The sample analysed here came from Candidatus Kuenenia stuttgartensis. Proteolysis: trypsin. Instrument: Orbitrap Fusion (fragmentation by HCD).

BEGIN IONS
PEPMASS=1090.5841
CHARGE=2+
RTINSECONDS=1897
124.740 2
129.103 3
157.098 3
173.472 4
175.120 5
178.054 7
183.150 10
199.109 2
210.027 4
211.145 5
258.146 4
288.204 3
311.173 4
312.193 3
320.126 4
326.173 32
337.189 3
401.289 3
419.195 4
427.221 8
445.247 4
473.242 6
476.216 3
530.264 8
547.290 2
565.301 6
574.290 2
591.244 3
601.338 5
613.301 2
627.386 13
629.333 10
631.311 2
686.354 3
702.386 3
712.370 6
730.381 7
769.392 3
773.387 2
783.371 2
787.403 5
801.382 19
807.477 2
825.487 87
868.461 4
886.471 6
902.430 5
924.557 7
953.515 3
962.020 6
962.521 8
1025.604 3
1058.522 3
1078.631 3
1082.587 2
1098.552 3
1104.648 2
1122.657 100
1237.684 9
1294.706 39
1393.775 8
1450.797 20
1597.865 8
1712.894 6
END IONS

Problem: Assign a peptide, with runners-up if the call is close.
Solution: GVTPIDFGVGDPTVPTPEIIR
P(correct): 99%

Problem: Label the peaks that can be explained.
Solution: 129.103 (a2) | 157.098 (b2) | 175.120 (y1) | 183.150 (internal PI-CO) | 199.109 (internal TP) | 211.145 (internal PI) | 258.146 (b3) | 288.204 (y2) | 312.193 (internal TPI) | 320.126 (internal DFG) | 326.173 (internal PID) | 337.189 (b4-H2O) | 401.289 (y3) | 419.195 (internal DFGV) | 427.221 (internal TPID) | 473.242 (internal PIDF) | 530.264 (internal PIDFG) | 565.301 (b6-H2O) | 627.386 (y5) | 629.333 (internal PIDFGV) | 702.386 (a7) | 712.370 (b7-H2O) | 730.381 (b7) | 769.392 (b8-H2O) | 787.403 (b8) | 807.477 (y7-H2O) | 825.487 (y7) | 868.461 (b9-H2O) | 886.471 (b9) | 924.557 (y8) | 953.515 (y18-NH3²⁺) | 962.020 (y18²⁺) | 962.521 (y18²⁺ isotope) | 1025.604 (y9) | 1058.522 (b11) | 1104.648 (y10-H2O) | 1122.657 (y10) | 1237.684 (y11) | 1294.706 (y12) | 1393.775 (y13) | 1450.797 (y14) | 1597.865 (y15) | 1712.894 (y16)

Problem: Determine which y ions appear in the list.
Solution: y1, y2, y3, y5, y7, y8, y9, y10, y11, y12, y13, y14, y15, y16 and y18.

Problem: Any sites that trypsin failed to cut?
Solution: It has none.